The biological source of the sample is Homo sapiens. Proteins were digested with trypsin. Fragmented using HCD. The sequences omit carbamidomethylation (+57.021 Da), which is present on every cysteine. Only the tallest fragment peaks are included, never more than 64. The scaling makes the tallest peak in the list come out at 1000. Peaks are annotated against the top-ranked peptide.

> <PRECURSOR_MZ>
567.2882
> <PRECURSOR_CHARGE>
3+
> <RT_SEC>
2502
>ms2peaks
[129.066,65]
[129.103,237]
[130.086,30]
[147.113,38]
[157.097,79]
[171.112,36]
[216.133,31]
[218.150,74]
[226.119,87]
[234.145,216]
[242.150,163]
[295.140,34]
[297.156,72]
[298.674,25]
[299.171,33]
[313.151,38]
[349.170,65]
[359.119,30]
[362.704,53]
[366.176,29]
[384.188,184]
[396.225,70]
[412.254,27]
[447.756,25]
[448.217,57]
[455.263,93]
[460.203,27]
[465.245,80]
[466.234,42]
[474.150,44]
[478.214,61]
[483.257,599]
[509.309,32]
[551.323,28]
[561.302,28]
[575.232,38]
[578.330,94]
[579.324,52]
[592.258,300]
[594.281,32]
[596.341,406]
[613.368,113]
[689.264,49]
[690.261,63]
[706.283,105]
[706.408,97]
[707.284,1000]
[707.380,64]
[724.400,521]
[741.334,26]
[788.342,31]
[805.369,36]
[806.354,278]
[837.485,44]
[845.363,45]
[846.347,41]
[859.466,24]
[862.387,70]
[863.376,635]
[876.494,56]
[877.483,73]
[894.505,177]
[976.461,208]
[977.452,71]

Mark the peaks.
129.103  y1-H2O
130.086  y1-NH3
147.113  y1
157.097  a2
171.112  int(AV)
216.133  y2-H2O
226.119  int(PQ)
234.145  y2
242.150  int(LQ)
295.140  b3-H2O
297.156  int(PQA)
299.171  int(QAV)
313.151  b3
349.170  y3
359.119  int(N[+0.9840]NE)
366.176  b4-H2O
384.188  b4
396.225  int(PQAV)
412.254  int(QAVL)
455.263  a5
460.203  y4-H2O
465.245  b5-H2O
466.234  b5-NH3
474.150  int(N[+0.9840]NED)
478.214  y4
483.257  b5
509.309  int(PQAVL)
575.232  y5-NH3
578.330  b6-H2O
592.258  y5
596.341  b6
690.261  y6-NH3
707.284  y6
707.380  b7-NH3
724.400  b7
788.342  y7-H2O
806.354  y7
837.485  b8
845.363  y8-H2O
846.347  y8-NH3
863.376  y8
876.494  b9-H2O
877.483  b9-NH3
894.505  b9
976.461  y9

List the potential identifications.
- SPQAVLQLGVN[+0.9840]NEDSK - 98%

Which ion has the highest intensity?
The peak at m/z 707.284 is y6: the last 6 residues (NNEDSK), charge 1+.

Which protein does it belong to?
COMM domain-containing protein 10 (COMMD10, Q9Y6G5), residues 155 to 170.

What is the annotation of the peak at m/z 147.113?
The ion y1 accounts for m/z 147.113: the last residue (K), charge 1+.

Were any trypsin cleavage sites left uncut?
None.